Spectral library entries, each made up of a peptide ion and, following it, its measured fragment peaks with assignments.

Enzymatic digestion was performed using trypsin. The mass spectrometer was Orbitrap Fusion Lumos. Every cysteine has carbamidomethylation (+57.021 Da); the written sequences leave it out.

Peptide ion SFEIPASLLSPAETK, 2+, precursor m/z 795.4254
133.037 (6)
133.061 (7)
136.076 (20)
141.102 (5) (int(PA-CO))
147.113 (5) (y(1))
155.081 (5)
169.097 (9) (int(PA))
175.119 (7)
181.097 (5)
185.092 (4) (int(SP))
185.165 (7)
197.128 (6)
199.072 (4)
201.123 (5) (int(SL))
207.113 (77) (a(2))
213.160 (4)
215.139 (7)
217.082 (4)
226.119 (12)
233.128 (4)
234.109 (8)
235.108 (82) (b(2))
238.119 (6) (int(PAS-H2O))
248.160 (7) (y(2))
256.130 (13) (int(PAS))
261.124 (5)
264.135 (5)
272.170 (6)
277.118 (5) (int(FE))
292.130 (6)
297.193 (6)
298.140 (9) (int(PAE))
325.188 (6)
327.130 (4)
339.202 (4)
341.219 (4)
351.203 (8)
357.214 (4)
359.192 (4) (y(3)-H2O)
364.151 (60) (b(3))
369.214 (12) (int(IPAS))
377.203 (4) (y(3))
399.188 (6) (int(PAET))
454.230 (4)
527.282 (7) (y(5)-H2O)
545.294 (58) (y(5))
551.322 (7)
552.245 (7)
569.330 (6) (int(PASLLS))
614.316 (4) (y(6)-H2O)
632.326 (36) (y(6))
687.331 (6)
745.409 (14) (y(7))
844.434 (7)
858.488 (4) (y(8))
861.464 (13)
940.495 (7)
941.496 (13)
945.524 (21) (y(9))
958.520 (4) (b(9))
1016.559 (13) (y(10))
1095.600 (9) (y(11)-H2O)
1113.615 (100) (y(11))
1172.588 (5)
Probability correct: 99%